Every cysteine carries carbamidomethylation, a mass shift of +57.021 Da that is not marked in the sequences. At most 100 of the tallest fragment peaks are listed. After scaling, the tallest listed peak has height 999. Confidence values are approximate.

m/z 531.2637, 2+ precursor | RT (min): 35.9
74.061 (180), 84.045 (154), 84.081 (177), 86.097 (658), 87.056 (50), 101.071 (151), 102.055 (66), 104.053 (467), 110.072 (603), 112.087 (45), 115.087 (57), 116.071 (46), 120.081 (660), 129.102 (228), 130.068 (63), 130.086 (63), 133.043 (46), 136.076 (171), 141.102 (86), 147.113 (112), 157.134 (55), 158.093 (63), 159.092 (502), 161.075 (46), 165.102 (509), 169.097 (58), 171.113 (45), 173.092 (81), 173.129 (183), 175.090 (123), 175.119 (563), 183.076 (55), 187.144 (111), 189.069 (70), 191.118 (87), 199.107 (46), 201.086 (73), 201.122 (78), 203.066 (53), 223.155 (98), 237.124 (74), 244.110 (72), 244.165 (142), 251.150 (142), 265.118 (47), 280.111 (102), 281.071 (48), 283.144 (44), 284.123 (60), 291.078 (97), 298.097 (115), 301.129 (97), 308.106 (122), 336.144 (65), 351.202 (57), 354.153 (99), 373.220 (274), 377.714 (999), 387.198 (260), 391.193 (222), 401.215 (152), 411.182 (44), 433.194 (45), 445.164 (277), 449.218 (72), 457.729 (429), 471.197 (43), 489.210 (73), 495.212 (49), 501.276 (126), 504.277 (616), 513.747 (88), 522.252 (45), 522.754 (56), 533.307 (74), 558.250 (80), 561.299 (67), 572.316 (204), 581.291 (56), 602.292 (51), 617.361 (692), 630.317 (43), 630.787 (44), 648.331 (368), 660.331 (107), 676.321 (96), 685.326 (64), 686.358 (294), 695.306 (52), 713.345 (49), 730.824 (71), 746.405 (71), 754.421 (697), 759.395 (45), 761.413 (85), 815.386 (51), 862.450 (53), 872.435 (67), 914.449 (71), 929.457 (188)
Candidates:
1. FCHLLSER (99%)
PTMs: only the fixed ones; Monoisotopic mass: 1060.5124 Da; Mass error: +0.4 ppm; Intensity explained: 50%; Bond coverage: 6 of 7; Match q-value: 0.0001; Precursor neutral mass: 1060.513 Da; Order taken from the database: S6-E7
Annotation: y6^2+ 377.714, y6 754.421, y5 617.361, imm. F 120.081, imm. L/I 86.097, y4 504.277, imm. H 110.072, y1 175.119, y7^2+ 457.729, b3 445.164, y3 391.193, LS-CO internal 173.129, imm. E-H2O 84.045, HL internal 251.150, b2 308.106, CH internal 298.097, a2 280.111, HL-CO internal 223.155, b4 558.250, LS internal 201.122, y7-NH3^2+ 449.218, y7 914.449, imm. E 102.055, y1-NH3 158.093, prec-NH3^2+ 522.754, imm. C(cam) 133.043, imm. R-NH3 112.087, prec-H2O^2+ 522.252, CHL internal 411.182

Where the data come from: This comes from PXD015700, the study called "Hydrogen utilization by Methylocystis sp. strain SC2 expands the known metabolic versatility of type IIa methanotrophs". The sample was taken from Methylocystis hydrogenophila. The enzyme used for digestion was trypsin. Measurements were performed with Q Exactive as the instrument.